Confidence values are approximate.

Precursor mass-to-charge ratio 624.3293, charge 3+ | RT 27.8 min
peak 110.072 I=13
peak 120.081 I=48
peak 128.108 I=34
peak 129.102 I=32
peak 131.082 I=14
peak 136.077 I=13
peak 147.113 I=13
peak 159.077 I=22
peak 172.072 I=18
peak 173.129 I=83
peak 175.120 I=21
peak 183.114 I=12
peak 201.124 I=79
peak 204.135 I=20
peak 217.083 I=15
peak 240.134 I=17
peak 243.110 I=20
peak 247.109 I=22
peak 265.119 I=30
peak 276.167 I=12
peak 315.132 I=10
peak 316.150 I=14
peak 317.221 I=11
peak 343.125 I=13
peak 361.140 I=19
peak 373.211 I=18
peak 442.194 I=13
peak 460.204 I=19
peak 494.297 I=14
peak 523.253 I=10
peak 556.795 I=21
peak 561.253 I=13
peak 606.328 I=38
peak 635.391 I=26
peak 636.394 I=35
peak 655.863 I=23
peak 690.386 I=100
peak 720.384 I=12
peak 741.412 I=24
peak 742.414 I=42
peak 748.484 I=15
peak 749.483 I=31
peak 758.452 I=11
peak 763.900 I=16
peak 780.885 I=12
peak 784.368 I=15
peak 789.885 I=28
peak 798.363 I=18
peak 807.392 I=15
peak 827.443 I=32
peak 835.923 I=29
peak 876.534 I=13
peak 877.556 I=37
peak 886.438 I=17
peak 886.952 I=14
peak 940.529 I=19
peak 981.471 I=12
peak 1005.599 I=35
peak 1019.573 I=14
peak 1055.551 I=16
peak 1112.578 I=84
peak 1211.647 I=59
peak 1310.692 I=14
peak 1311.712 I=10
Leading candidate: VTGSSEVVGDIHPEFLGK, high
Modifications: none
Bonds covered: 13 of 17
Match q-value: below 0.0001
Neutral mass: 1869.966 Da
Annotated peaks: [(110.072, "Imm-H"), (120.081, "Imm-F"), (129.102, "y1-H2O"), (131.082, "internal TG-CO"), (147.113, "y1"), (159.077, "internal TG"), (173.129, "a2"), (183.114, "b2-H2O"), (201.124, "b2"), (204.135, "y2"), (217.083, "internal SE"), (240.134, "b3-H2O"), (316.150, "internal SEV"), (317.221, "y3"), (361.140, "internal GSSE"), (556.795, "y10++"), (561.253, "b6"), (606.328, "y11++"), (655.863, "y12++"), (690.386, "y6"), (720.384, "y13++"), (763.900, "y14++"), (827.443, "y7"), (835.923, "y16++"), (940.529, "y8"), (1055.551, "y9"), (1112.578, "y10"), (1211.647, "y11")]

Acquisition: Species in the dataset: Nitratidesulfovibrio vulgaris str. Hildenborough and Methanococcus maripaludis S2. Recorded for this sample: material: whole cells; medium: CCMA medium, anaerobic, 37 °C; time: stationary phase. Protein cleavage by trypsin. The mass spectrometer used was Orbitrap Exploris 480, with HCD as the fragmentation method.